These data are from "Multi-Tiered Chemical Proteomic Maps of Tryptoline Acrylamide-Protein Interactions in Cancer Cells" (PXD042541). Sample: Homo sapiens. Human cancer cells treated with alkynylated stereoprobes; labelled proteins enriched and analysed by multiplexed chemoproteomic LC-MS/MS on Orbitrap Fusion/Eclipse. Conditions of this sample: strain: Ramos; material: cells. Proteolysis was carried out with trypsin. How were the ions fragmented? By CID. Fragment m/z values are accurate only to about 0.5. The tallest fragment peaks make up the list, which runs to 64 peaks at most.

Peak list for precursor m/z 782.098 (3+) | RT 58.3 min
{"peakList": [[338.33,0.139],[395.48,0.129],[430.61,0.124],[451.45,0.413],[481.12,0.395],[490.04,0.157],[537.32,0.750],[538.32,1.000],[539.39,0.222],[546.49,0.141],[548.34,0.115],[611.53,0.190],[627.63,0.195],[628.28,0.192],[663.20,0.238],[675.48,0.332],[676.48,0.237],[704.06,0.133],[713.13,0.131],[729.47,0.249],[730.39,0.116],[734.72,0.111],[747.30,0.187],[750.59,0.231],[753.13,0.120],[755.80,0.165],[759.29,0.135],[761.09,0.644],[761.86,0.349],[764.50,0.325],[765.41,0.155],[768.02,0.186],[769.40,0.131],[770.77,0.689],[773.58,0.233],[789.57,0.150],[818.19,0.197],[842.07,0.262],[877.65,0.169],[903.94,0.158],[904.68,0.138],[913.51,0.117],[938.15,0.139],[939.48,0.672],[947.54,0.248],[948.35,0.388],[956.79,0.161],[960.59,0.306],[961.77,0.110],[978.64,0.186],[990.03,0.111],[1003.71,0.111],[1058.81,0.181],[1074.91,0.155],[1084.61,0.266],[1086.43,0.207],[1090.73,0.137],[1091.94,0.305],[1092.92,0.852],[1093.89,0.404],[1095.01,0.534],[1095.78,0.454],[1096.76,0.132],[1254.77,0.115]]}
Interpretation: (tmtpro)-ENDTITIYSTINHSK(tmtpro), 0.99
Modifications: a TMTpro tag on the N-terminus and a TMTpro tag on K15 | Chemical formula: C90[13C]14H168N22[15N]4O34 | Bond coverage: 11 of 14 | Source protein: SLAM family member 6 (SLAMF6, Q96DU3) | Observed mass: 2343.272 Da | Stretches of unproven order: E1-N2, D3-T4, T10-I11
Marked peaks:
y3++: 338.33
y4++: 395.48
y1: 451.45
y2: 538.32
y2 isotope: 539.39
b2: 548.34
y8++: 627.63
b8++: 628.28
y3: 675.48
b10-H2O++: 713.13
y10++: 734.72
b4: 764.50
b4 isotope: 765.41
y4: 789.57
b5: 877.65
b13++: 903.94
b6-H2O: 960.59
b6-H2O isotope: 961.77
b6: 978.64
y6: 1003.71
y7: 1090.73
b8: 1254.77